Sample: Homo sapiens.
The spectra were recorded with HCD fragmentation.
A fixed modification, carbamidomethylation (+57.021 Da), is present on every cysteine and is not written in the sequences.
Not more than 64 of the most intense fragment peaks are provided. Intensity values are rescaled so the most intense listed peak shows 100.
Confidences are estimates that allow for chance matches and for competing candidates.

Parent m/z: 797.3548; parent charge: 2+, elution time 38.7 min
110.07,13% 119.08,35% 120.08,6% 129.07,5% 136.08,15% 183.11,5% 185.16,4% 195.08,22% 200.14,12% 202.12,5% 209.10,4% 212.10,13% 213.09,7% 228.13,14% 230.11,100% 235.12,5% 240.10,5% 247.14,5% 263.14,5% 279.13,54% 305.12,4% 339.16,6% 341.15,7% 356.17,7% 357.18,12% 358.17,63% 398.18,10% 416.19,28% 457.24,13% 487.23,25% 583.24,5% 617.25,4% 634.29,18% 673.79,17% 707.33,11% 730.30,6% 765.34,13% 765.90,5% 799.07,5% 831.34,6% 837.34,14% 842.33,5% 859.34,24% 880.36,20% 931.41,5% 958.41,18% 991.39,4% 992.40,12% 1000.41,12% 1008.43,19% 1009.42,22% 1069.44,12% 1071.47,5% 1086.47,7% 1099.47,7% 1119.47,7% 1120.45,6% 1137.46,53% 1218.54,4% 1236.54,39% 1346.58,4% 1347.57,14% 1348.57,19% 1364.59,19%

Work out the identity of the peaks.
279.13: y2, 416.19: y3, 487.23: y4, 634.29: y5, 765.34: y6, 880.36: y7, 1008.43: y8, 1137.46: y9, 1236.54: y10, 1364.59: y11, 230.11: b2, 358.17: b3, 457.24: b4, 398.18: y3-H2O, 991.39: y8-NH3, 1119.47: y9-H2O, 1120.45: y9-NH3, 1218.54: y10-H2O, 1346.58: y11-H2O, 1347.57: y11-NH3, 673.79: y11-H2O^2+, 212.10: b2-H2O, 213.09: b2-NH3, 341.15: b3-NH3, 202.12: a2, 200.14: QV-CO internal, 209.10: AH internal, 228.13: QV internal, 235.12: HP internal, 339.16: QVE-H2O internal, 356.17: FAH internal, 357.18: QVE internal, 110.07: imm. H, 120.08: imm. F, 136.08: imm. Y, 1348.57: y11-NH3 isotope

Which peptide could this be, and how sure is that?
- TQQVEQDMFAHPY	confident

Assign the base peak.
The ion b2 gives the peak at m/z 230.11; it corresponds to the first 2 residues (TQ), charge 1+.

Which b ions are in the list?
b2, b3 and b4.

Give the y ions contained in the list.
y2, y3, y4, y5, y6, y7, y8, y9, y10 and y11.

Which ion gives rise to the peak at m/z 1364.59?
The identity of the m/z 1364.59 peak is y11: the last 11 residues (QVEQDMFAHPY), charge 1+.